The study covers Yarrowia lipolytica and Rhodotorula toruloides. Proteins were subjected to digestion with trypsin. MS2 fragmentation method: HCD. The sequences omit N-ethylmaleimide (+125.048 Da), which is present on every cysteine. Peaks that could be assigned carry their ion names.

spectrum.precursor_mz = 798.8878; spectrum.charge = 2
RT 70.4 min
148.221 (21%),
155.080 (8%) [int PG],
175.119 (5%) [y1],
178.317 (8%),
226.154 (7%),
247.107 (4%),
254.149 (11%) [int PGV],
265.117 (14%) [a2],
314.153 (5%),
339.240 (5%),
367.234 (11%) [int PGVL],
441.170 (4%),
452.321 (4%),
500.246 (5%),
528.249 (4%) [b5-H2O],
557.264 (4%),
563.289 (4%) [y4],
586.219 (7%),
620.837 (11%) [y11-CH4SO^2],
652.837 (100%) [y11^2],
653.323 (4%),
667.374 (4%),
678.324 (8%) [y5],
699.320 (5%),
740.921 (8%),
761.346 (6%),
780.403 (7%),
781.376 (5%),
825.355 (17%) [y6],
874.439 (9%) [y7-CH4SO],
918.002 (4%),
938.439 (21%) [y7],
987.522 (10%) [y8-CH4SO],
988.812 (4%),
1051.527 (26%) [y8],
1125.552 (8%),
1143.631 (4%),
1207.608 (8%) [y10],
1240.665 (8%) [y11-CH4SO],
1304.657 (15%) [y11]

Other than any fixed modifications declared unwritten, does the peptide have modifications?
Yes. Modification(s): oxidation on M8.

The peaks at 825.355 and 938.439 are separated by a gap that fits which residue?
The spacing of 113.084 matches leucine or isoleucine (L/I), whose residue mass is 113.084.

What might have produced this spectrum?
EYPGVLIM[Oxidation]DTTWR - almost certain

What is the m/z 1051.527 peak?
The signal at m/z 1051.527 corresponds to y8, namely the last 8 residues (LIMDTTWR), charge 1+.

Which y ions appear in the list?
y1, y4, y5, y6, y7, y8, y10 and y11.

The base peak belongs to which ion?
The peak at m/z 652.837 is the ion y11^2, which here means the last 11 residues (PGVLIMDTTWR), charge 2+.

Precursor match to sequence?
The deviation from the calculated m/z of 798.8900 is -2.7 ppm.